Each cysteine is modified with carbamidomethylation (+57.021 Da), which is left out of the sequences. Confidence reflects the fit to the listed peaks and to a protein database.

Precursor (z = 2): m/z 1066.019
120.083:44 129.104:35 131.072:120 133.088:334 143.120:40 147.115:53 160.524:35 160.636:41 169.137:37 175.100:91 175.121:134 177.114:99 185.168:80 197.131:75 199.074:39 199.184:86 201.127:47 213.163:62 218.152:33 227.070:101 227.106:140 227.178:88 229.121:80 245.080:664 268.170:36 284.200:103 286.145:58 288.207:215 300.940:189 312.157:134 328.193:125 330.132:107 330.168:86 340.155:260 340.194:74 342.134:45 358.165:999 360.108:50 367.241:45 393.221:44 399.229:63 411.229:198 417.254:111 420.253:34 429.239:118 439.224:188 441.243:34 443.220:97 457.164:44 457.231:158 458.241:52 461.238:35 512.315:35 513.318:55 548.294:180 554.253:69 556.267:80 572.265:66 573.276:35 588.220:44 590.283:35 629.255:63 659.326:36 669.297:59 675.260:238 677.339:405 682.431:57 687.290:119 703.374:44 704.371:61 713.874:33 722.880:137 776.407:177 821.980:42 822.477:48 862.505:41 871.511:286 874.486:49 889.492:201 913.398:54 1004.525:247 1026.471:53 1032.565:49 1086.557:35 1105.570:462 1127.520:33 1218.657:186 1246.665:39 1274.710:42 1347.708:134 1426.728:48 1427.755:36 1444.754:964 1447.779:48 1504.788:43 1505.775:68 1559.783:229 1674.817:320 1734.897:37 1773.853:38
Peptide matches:
1. EDLVDDPELTDLVEMEIR (confidence 90%)
Calculated monoisotopic mass: 2130.0038 Da
Explained intensity: 67%
Source protein: Elongation factor Tu (tuf, A0AAW8R7R3)
Marked peaks:
175.121: y1+
185.168: int(LV-CO)
201.127: int(DL-CO)
213.163: int(LV)
227.070: b2-H2O+
227.106: int(PE)
229.121: int(DL)
245.080: b2+
288.207: y2+
328.193: int(DLV)
330.132: int(VDD)
330.168: a3+
340.155: b3-H2O+
340.194: int(PEL)
342.134: int(DPE)
358.165: b3+
417.254: y3+
429.239: a4+
439.224: b4-H2O+
441.243: int(PELT)
443.220: int(DLVD)
457.164: int(DDPE)
457.231: b4+
548.294: y4+
554.253: b5-H2O+
556.267: int(PELTD)
572.265: b5+
659.326: y5-H2O+
677.339: y5+
687.290: b6+
713.874: y12-H2O++
722.880: y12++
776.407: y6+
889.492: y7+
913.398: b8+
1004.525: y8+
1026.471: b9+
1105.570: y9+
1127.520: b10+
1218.657: y10+
1347.708: y11+
1444.754: y12+
1559.783: y13+
1674.817: y14+
Probable co-eluting peptide: IIGIDLGTTNSAVAVLEGGEAK, charge 2, m/z 1064.59; its peaks: y1+ 147.115, y2+ 218.152, b2+ 227.178, b3+ 284.200, y5+ 461.238, b5+ 512.315, y6+ 590.283, y7+ 703.374

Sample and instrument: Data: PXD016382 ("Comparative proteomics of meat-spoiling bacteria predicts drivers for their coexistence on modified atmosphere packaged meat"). Experimental condition: material: bacterial cells; medium: meat simulation medium; time: exponential growth phase. Peptides were produced with trypsin as the protease. Note that the data were acquired on Q Exactive HF-X with HCD fragmentation.